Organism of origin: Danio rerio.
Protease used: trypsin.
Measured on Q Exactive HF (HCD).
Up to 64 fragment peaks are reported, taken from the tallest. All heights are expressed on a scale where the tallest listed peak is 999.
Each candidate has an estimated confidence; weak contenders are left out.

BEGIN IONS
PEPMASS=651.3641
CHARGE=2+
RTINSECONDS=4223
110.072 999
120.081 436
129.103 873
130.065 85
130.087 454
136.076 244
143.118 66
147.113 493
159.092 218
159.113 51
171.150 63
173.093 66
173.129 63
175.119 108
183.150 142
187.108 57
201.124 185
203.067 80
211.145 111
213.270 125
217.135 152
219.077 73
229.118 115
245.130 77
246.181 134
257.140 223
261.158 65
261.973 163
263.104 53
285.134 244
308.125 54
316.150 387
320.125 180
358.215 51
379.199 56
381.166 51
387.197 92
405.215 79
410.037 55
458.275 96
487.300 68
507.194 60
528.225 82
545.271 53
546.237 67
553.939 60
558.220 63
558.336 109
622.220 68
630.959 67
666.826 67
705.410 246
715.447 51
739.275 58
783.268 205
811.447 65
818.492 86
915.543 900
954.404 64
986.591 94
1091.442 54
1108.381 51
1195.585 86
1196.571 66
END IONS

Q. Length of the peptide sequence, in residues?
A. Length: 13 residues.

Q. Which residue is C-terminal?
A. Arginine, i.e. R.

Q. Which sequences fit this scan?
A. SDLAPLFAGAIAR
Match confidence: 99%
Could also be: none

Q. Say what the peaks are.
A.
175.119	y1
487.300	y5
558.336	y6
705.410	y7
818.492	y8
915.543	y9
458.275	y9^2
203.067	b2
316.150	b3
358.215	int. PLF
120.081	imm F

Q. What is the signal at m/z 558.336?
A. m/z 558.336 corresponds to y6, i.e. the last 6 residues (AGAIAR), charge 1+.